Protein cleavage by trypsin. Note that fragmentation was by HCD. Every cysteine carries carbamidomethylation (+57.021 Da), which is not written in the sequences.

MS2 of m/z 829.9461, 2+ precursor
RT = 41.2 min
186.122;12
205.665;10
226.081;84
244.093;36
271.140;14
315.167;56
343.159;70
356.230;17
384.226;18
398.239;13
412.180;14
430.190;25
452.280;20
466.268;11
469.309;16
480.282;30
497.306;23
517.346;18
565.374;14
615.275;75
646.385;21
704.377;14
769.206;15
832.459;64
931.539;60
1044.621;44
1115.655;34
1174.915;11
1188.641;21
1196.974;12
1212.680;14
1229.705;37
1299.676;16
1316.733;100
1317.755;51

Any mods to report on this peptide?
Yes. Mods: acetylation on the N-terminus.

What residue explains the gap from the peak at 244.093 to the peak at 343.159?
Difference 99.066, in line with valine (V) (residue mass 99.068).

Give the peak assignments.
226.081 b2-H2O | 244.093 b2 | 315.167 a3 | 343.159 b3 | 398.239 internal NALV | 412.180 b4-H2O | 430.190 b4 | 466.268 y7(2+) | 517.346 y4 | 615.275 b6 | 646.385 y5 | 832.459 y6 | 931.539 y7 | 1044.621 y8 | 1115.655 y9 | 1212.680 y10-NH3 | 1229.705 y10 | 1316.733 y11

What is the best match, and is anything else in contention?
(ac)-SNVSNALVWELTRK
Chance of being right: 0.99